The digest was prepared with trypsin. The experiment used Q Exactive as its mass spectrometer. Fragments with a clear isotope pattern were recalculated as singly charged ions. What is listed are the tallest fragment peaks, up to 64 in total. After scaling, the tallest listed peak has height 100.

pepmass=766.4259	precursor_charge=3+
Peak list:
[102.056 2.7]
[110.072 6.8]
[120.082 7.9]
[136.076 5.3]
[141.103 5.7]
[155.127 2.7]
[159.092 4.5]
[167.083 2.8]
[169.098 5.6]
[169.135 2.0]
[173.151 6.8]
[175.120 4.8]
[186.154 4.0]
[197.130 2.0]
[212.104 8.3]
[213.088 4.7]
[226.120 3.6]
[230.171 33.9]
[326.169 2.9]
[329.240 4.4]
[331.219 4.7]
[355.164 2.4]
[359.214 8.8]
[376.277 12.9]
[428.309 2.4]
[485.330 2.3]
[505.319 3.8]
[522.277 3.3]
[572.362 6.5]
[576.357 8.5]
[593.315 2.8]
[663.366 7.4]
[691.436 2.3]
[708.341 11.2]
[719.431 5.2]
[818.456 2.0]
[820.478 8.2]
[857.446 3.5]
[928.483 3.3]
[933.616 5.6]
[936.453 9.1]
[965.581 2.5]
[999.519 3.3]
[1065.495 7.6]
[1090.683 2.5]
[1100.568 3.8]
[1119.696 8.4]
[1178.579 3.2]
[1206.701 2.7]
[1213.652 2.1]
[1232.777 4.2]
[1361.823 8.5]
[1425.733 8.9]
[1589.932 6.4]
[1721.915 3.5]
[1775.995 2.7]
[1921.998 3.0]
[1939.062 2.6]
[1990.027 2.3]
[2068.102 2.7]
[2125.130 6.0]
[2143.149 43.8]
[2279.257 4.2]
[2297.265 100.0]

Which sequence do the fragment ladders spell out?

Precursor m/z = 766.4259, charge = 3+, neutral mass = 2296.256 Da.

Start at 19.018 (water plus a proton) and follow the y series from the C-terminus:
y1 376.277: +357.259 = K(+229.16)
y2 505.319: +129.042 = E
y3 576.357: +71.038 = A
y4 933.616: +357.259 = K(+229.16)
y5 1119.696: +186.080 = W
y6 1232.777: +113.081 = L/I
y7 1361.823: +129.046 = E
y9 1589.932: +228.109 = tentatively D + L/I, or E + V, or M + P, order unknown
y? 1775.995: +186.063 = tentatively W, or A + D, or E + G, order unknown
y? 1939.062: +163.067 = Y
Delta mass, final y ion to intact peptide (MH+): 358.20 = E with the terminal +229.16

b ions in order from the N-terminus, measured from a proton (1.007):
b1 359.214: +358.207 = E with the terminal +229.16
b2 522.277: +163.063 = Y
b3 593.315: +71.038 = A
b4 708.341: +115.026 = D
b6 936.453: +228.112 = tentatively D + L/I, or E + V, or M + P, order unknown
b7 1065.495: +129.042 = E
b8 1178.579: +113.084 = L/I
b10 1721.915: +543.336 = tentatively K(+229.16) + W, order unknown
b12 1921.998: +200.083 = tentatively A + E, order unknown
Delta mass, final b ion to full peptide (MH+ minus water): 357.25 = K(+229.16)

From these steps alone: [+229.1629]-EYAD(228.112 Da)ELWK[+229.1629]AEK[+229.1629]. Mass does not tell L from I, so L stands for either.

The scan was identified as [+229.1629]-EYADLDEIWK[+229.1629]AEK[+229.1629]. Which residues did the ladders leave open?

LD weighs 228.111, for the gap of 228.112.
Calculated mass 2296.256 Da; observed 2296.256 Da.

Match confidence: 99%
Explained peaks:
102.056	E immonium
136.076	Y immonium
159.092	W immonium
230.171	tag ion
331.219	a1
359.214	b1
376.277	y1
505.319	y2
522.277	b2
576.357	y3
593.315	b3
708.341	b4
933.616	y4
936.453	b6
1065.495	b7
1119.696	y5
1178.579	b8
1232.777	y6
1361.823	y7
1589.932	y9
1721.915	b10
1775.995	y11
1921.998	b12
1939.062	y12
2297.265	precursor